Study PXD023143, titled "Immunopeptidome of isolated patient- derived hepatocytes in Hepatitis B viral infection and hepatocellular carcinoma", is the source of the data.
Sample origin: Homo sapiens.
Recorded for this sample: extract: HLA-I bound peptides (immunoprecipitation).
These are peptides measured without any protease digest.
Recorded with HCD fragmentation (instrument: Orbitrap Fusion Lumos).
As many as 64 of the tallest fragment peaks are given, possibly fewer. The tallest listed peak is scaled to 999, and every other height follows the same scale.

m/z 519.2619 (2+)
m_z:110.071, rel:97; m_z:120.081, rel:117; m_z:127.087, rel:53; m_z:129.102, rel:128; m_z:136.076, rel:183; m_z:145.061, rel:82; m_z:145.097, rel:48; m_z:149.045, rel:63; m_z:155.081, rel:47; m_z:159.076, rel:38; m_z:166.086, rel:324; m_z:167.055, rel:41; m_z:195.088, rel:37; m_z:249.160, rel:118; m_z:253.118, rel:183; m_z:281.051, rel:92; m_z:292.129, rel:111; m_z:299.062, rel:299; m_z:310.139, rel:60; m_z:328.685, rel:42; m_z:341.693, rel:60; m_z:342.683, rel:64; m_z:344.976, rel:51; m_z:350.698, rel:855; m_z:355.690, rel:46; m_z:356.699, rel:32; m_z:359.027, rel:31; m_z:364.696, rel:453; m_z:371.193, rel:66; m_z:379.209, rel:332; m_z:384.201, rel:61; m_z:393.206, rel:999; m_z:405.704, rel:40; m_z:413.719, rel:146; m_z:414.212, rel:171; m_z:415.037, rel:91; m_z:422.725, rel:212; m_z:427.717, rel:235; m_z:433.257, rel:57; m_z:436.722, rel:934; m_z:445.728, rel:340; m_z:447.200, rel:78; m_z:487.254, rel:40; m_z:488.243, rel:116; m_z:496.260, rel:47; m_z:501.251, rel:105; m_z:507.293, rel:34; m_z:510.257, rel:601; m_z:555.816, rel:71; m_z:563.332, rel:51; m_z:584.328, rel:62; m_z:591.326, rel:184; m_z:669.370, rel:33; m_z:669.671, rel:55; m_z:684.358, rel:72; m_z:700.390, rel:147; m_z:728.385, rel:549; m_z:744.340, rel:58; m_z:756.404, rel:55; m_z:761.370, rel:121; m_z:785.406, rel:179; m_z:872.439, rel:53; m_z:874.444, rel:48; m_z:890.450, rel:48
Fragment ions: 166.09 = y1 +F, 253.12 = y2 +S, 310.14 = y3 +G, 447.20 = y4 +H, 761.37 = y7 +RGT, 433.26 = b3 +YLR, 591.33 = b5 +GT, 728.39 = b6 +H, 364.70 = b6^2+, 785.41 = b7 +G, 393.21 = b7^2+, 872.44 = b8 +S, 436.72 = b8^2+, 292.13 = y3-18, 744.34 = y7-17, 355.69 = b6-18^2+, 384.20 = b7-18^2+, 427.72 = b8-18^2+, 249.16 = a2, 563.33 = a5, 700.39 = a6, 510.26 = precursor-18^2+, 145.06 = internal GS, 159.08 = internal GT, 195.09 = internal HG, 110.07 = H immonium, 120.08 = F immonium, 136.08 = Y immonium
ID: YLRGTHGSF
Match confidence: confident
Mods: none
Molecular formula: C47H68N14O13
Calculated mass: 1036.5090 Da
Mass error: +0.2 ppm
Explained intensity: 60%
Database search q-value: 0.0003
Protein match: Ficolin-2 (FCN2, Q15485)
Species: Homo sapiens
Neutral mass: 1036.509 Da